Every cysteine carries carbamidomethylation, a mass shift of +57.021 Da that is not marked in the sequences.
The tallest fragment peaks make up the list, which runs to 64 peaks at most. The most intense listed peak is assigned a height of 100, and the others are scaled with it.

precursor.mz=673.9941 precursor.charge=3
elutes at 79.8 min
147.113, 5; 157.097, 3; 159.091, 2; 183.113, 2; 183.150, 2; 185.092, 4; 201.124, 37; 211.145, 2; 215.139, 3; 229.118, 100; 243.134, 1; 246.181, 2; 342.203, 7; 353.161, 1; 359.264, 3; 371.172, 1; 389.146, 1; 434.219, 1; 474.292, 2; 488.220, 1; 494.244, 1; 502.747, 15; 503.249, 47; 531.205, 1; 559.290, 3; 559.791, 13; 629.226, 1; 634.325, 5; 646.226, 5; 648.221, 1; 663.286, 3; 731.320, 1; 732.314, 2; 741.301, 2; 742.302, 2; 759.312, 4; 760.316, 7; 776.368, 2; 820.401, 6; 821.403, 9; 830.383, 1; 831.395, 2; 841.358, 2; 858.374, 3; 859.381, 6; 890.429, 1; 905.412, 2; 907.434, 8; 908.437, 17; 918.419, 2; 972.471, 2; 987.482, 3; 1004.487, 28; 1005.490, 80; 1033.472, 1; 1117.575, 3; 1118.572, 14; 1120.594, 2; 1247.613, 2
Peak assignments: {"y4": 434.219, "y6": 663.286, "y7": 776.368, "y8": 905.412, "y9": 1033.472, "b2": 201.124, "b10": 987.482, "b2-18": 183.113}
Rank 1: LSSSAAVEIEQELNDMGAR (fairly high, 90%)
Formula: C82H138N24O33S
Precursor mass error: +1.3 ppm
Matched intensity: 10%
Bonds covered: 6 of 18
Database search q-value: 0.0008
From protein: Uncharacterized protein (Esi_0211_0025, D7FR78)
Species: Ectocarpus siliculosus
Order not shown by the fragments: L1-S2, S3-E10, N14-D15, M16-R19
Another precursor seems to contribute: VELPSWCDLVK (2+), giving y1 147.113, b2 229.118, y2 246.181, b3 342.203, y3 359.264, y4 474.292, y5 634.325, y6 820.401, y7 907.434, y8 1004.487, y9 1117.575

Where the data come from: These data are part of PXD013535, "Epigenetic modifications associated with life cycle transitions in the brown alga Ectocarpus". Origin (species): Ectocarpus siliculosus. For digestion, trypsin was used. How were the spectra acquired? On Q Exactive HF-X, using HCD.